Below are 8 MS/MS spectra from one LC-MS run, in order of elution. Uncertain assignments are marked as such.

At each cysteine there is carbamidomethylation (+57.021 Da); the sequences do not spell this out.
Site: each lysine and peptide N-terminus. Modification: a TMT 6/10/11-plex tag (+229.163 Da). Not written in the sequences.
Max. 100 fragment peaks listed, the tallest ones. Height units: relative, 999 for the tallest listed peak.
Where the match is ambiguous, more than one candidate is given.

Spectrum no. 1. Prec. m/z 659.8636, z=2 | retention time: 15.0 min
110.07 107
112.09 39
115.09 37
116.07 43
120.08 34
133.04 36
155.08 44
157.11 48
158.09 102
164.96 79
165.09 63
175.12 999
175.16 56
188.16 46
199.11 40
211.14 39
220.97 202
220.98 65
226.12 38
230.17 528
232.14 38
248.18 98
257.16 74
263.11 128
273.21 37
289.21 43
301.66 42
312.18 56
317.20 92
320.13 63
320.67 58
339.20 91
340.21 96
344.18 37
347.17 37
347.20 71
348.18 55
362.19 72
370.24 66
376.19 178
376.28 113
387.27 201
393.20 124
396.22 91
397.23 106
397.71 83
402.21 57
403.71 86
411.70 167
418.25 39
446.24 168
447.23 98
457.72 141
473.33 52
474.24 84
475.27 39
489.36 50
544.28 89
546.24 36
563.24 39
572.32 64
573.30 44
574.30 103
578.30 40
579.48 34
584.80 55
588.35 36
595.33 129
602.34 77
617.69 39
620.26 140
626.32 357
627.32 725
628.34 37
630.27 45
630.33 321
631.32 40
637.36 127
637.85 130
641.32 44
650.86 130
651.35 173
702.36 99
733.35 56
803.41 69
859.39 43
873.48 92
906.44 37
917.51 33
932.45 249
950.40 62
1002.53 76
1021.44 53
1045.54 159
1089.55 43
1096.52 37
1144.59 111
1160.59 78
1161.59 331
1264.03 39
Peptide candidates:
1. SEQQTELVR (confidence 0.99)
PTMs: only the fixed ones; Calculated mass: 1317.7091 Da; Bond coverage: 8 of 8; Precursor neutral mass: 1317.713 Da; Order not shown by the fragments: none
Marked peaks: 175.12 (y1+), 230.17 (cleaved tag), 932.45 (b6+), 387.27 (y3+), 651.35 (p-NH3++), 446.24 (b2+), 1045.54 (b7+), 650.86 (p-H2O++), 1144.59 (b8+), 574.30 (b3+), 158.09 (y1-NH3+), 702.36 (b4+), 317.20 (b1+), 873.48 (y7+), 1002.53 (y8+), 257.16 (y2-NH3+), 803.41 (b5+), 370.24 (y3-NH3+), 157.11 (y1-H2O+), 289.21 (a1+), 112.09 (imm R-NH3), 418.25 (a2+), 344.18 (internal TEL)

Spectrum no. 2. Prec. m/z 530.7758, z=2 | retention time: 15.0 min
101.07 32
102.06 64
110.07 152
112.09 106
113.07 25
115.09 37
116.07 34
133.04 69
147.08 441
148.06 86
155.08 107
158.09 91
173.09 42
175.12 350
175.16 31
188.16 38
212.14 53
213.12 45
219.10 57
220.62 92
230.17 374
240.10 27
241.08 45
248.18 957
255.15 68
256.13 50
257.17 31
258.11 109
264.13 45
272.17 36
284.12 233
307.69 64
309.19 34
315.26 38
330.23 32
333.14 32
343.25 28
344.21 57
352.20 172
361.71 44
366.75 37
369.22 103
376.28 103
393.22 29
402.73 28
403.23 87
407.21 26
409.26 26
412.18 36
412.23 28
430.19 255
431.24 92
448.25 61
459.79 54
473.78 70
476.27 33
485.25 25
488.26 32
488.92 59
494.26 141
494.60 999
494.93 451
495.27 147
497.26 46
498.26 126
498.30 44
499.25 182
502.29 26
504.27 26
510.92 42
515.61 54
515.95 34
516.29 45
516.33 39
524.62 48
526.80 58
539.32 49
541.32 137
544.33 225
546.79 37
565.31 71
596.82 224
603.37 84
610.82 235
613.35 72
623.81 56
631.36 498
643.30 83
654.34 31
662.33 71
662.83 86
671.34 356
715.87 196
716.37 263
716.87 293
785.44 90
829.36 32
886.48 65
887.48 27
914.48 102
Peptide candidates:
1. NSLSPGEQ (confidence 0.99)
PTMs: only the fixed ones; Calculated mass: 1059.5399 Da; Bond coverage: 7 of 7; Precursor neutral mass: 1059.537 Da; Order not shown by the fragments: none
Marked peaks: 631.36 (b4+), 147.08 (y1+), 230.17 (cleaved tag), 430.19 (y4+), 544.33 (b3+), 258.11 (y2-H2O+), 914.48 (b7+), 431.24 (b2+), 785.44 (b6+), 603.37 (a4+), 613.35 (b4-H2O+), 886.48 (a7+), 102.06 (imm E), 344.21 (b1+), 516.33 (a3+), 412.18 (y4-H2O+), 101.07 (imm Q), 333.14 (y3+)

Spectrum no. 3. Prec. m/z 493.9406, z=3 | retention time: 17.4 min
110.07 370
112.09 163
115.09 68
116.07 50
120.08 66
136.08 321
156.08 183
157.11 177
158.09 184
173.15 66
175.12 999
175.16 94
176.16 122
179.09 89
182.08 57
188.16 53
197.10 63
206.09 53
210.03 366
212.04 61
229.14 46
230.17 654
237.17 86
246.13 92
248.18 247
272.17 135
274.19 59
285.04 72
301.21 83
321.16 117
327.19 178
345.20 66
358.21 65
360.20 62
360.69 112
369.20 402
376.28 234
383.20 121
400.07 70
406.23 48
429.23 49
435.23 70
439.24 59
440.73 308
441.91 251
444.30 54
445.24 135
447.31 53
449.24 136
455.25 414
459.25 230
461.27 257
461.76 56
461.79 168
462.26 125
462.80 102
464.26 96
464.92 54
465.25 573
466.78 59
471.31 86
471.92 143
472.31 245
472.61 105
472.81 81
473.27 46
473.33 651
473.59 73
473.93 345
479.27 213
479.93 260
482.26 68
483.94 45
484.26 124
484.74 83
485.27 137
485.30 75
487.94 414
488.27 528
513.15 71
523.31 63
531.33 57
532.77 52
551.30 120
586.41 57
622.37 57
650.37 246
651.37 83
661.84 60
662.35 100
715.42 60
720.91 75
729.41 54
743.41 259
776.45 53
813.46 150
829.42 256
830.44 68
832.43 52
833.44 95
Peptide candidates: unidentified
Precursor neutral mass: 1478.800 Da

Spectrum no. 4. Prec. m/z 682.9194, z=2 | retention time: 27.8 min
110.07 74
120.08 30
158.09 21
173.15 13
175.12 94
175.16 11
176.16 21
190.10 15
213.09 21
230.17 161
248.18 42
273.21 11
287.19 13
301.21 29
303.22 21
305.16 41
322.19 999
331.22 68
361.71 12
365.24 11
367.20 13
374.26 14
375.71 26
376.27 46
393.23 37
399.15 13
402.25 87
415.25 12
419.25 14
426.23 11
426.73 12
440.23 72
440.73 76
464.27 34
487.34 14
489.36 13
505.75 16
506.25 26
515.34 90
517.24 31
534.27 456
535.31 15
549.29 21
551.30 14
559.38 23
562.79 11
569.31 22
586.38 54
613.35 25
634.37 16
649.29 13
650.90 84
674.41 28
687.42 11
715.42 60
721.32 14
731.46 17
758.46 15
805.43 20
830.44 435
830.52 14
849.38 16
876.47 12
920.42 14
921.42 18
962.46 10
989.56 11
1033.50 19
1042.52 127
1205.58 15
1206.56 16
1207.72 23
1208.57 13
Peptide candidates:
1. AYAVNQIK (confidence 0.60)
Precursor neutral mass: 1363.824 Da
Marked peaks: 230.17 (cleaved tag), 376.27 (y1+), 464.27 (b2+), 301.21 (b1+), 674.41 (p-NH3++), 731.46 (y4+), 634.37 (b4+), 535.31 (b3+), 830.52 (y5+), 489.36 (y2+), 876.47 (b6+), 273.21 (a1+), 989.56 (b7+)

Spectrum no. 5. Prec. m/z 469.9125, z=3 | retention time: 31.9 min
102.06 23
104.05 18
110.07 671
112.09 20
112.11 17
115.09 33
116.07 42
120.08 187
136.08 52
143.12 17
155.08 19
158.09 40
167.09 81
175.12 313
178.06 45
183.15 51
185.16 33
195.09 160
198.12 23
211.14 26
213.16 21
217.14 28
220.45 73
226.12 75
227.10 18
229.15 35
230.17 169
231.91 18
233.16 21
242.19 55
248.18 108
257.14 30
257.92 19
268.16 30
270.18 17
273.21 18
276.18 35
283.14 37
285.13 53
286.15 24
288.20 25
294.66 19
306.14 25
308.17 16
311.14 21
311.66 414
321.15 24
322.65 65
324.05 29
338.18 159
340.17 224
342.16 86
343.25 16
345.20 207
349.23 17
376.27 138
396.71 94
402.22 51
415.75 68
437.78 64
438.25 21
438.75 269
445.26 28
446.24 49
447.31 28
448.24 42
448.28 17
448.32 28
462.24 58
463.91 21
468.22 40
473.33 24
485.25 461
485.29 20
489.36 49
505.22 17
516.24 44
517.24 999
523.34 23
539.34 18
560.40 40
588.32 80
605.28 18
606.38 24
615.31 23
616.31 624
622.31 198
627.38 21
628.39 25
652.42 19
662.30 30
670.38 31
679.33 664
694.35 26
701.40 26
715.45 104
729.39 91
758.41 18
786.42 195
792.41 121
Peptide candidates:
1. N[+0.9840]GDVLGHFYR (confidence 0.99)
PTMs: deamidation on N1; Calculated mass: 1406.7146 Da; Bond coverage: 9 of 9; Precursor neutral mass: 1406.716 Da; Order not shown by the fragments: none
Marked peaks: 517.24 (b3+), 110.07 (imm H), 679.33 (y5+), 616.31 (b4+), 485.25 (y3+), 311.66 (y4++), 175.12 (y1+), 340.17 (y5++), 345.20 (b1+), 622.31 (y4+), 786.42 (b6+), 120.08 (imm F), 230.17 (cleaved tag), 195.09 (internal GH), 338.18 (y2+), 792.41 (y6+), 396.71 (y6++), 729.39 (b5+), 342.16 (internal GHF), 167.09 (internal GH-CO), 588.32 (a4+), 462.24 (b7++), 285.13 (internal HF), 136.08 (imm Y), 402.22 (b2+), 446.24 (y7++), 158.09 (y1-NH3+), 468.22 (y3-NH3+), 283.14 (internal FY-CO), 185.16 (internal VL-CO), 257.14 (internal HF-CO), 662.30 (y5-NH3+), 701.40 (a5+), 321.15 (y2-NH3+), 311.14 (internal FY), 213.16 (internal VL), 463.91 (p-H2O+++), 112.09 (imm R-NH3), 605.28 (y4-NH3+), 270.18 (internal VLG), 505.22 (internal GHFY), 308.17 (internal LGH)

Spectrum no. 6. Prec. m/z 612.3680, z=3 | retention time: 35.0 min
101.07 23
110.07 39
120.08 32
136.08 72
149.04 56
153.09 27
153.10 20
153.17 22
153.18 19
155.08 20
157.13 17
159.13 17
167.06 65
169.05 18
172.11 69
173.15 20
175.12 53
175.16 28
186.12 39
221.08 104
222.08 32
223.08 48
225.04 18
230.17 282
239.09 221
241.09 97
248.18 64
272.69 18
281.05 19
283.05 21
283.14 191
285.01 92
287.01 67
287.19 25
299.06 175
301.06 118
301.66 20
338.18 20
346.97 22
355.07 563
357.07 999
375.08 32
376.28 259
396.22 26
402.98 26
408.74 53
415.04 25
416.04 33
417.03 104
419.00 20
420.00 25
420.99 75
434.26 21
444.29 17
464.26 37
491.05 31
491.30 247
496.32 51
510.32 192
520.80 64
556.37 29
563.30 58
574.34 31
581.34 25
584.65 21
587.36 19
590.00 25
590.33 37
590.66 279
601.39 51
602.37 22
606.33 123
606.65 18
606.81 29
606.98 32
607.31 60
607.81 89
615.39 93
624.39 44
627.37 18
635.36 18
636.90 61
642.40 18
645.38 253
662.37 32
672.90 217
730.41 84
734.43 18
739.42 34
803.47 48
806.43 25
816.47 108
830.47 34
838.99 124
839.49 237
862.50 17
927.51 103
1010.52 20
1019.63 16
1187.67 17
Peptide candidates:
1. GFEVKPLN[+0.9840]DK (confidence 0.99)
PTMs: deamidation on N8; Calculated mass: 1834.0809 Da; Bond coverage: 8 of 9; Precursor neutral mass: 1834.082 Da; Order not shown by the fragments: P6-L7
Marked peaks: 230.17 (cleaved tag), 376.28 (y1+), 491.30 (y2+), 672.90 (b8++), 510.32 (b5++), 606.33 (y3+), 816.47 (y5+), 615.39 (b7++), 730.41 (b9++), 636.90 (y7++), 563.30 (b3+), 662.37 (b4+), 120.08 (imm F), 287.19 (b1+), 434.26 (b2+), 587.36 (y6++), 1019.63 (b5+)

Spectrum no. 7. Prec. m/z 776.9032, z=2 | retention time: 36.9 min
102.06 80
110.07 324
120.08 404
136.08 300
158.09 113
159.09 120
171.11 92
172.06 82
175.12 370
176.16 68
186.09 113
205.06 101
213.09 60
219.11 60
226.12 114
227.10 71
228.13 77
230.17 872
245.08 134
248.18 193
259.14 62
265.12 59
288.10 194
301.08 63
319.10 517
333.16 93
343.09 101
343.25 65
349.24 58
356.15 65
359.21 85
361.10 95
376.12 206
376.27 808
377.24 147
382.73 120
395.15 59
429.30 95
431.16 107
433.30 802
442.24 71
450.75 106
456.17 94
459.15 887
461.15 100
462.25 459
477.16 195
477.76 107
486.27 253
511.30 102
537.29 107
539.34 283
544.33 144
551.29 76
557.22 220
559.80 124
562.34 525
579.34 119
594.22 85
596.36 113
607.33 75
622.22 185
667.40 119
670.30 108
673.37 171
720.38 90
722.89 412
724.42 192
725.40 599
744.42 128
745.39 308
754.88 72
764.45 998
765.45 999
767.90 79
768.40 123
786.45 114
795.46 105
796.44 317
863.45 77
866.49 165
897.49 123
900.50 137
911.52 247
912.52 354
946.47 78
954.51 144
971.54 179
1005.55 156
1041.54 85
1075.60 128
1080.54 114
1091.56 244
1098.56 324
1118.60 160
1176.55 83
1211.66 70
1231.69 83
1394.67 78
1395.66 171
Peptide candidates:
1. FTEGQAIDWTR (confidence 0.50)
Precursor neutral mass: 1551.792 Da
Marked peaks: 230.17 (cleaved tag), 462.25 (y3+), 120.08 (imm F), 175.12 (y1+), 1091.56 (b8+), 377.24 (b1+), 768.40 (p-NH3++), 159.09 (imm W), 579.34 (a3+), 158.09 (y1-NH3+), 1176.55 (y10+), 102.06 (imm E), 767.90 (p-H2O++), 946.47 (y8+), 863.45 (b6+), 607.33 (b3+), 259.14 (y2-NH3+), 349.24 (a1+)

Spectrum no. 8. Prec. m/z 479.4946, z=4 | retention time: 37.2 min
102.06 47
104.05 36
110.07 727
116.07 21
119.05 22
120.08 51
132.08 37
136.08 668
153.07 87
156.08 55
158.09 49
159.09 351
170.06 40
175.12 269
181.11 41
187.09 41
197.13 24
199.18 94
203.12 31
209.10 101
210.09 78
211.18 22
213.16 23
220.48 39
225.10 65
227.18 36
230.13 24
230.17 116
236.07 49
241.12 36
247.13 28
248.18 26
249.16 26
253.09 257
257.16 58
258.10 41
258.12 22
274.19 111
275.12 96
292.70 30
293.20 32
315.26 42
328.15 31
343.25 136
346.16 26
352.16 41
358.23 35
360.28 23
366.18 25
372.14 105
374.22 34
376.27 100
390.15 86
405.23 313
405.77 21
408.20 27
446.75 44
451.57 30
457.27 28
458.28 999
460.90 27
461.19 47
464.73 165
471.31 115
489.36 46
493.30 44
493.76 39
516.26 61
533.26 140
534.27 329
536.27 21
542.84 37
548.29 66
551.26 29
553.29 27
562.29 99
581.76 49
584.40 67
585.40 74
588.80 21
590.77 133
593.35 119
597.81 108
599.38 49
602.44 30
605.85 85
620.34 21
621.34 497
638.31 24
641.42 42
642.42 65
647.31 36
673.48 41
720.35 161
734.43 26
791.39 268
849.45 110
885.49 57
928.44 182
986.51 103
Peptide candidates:
1. IDYIDHHAWEMVR picked at isotope +1 (confidence 0.99)
PTMs: only the fixed ones; Calculated mass: 1912.9457 Da; Bond coverage: 12 of 12; Precursor neutral mass: 1913.949 Da (M+1 peak); Order not shown by the fragments: none
Marked peaks: 458.28 (b2+), 110.07 (imm H), 136.08 (imm Y), 621.34 (b3+), 159.09 (imm W), 534.27 (y4+), 405.23 (y3+), 175.12 (y1+), 791.39 (y6+), 253.09 (internal DH), 928.44 (y7+), 464.73 (y7++), 720.35 (y5+), 533.26 (y8++), 343.25 (b1+), 590.77 (y9++), 593.35 (a3+), 230.17 (cleaved tag), 274.19 (y2+), 849.45 (b5+), 597.81 (b8++), 986.51 (b6+), 209.10 (internal HA), 562.29 (b7++), 275.12 (internal HH), 390.15 (internal DHH), 225.10 (internal DH-CO), 516.26 (y4-H2O+), 257.16 (y2-NH3+), 158.09 (y1-NH3+), 581.76 (y9-H2O++), 102.06 (imm E), 461.19 (internal DHHA), 315.26 (a1+), 181.11 (internal HA-CO), 352.16 (y5-NH3++), 493.76 (b6++), 104.05 (imm M), 647.31 (y10++), 247.13 (internal HH-CO), 553.29 (b7-H2O++), 460.90 (b9+++), 734.43 (b4+), 346.16 (internal HHA), 366.18 (internal IDH), 638.31 (y10-H2O++), 230.13 (internal AW-CO), 258.12 (internal AW), 588.80 (b8-H2O++)

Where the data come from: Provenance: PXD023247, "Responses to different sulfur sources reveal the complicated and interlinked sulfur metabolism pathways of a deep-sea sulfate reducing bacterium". This one is from Oceanidesulfovibrio marinus. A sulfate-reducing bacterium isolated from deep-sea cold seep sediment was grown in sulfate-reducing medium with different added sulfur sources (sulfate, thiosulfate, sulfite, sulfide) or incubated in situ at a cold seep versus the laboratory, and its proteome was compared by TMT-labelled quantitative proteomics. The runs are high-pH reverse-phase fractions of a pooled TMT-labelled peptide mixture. Experimental condition: run type: fraction series; strain: CS1; material: cells. Peptides were produced with trypsin as the protease. MS/MS on Q Exactive Plus, fragmentation by HCD.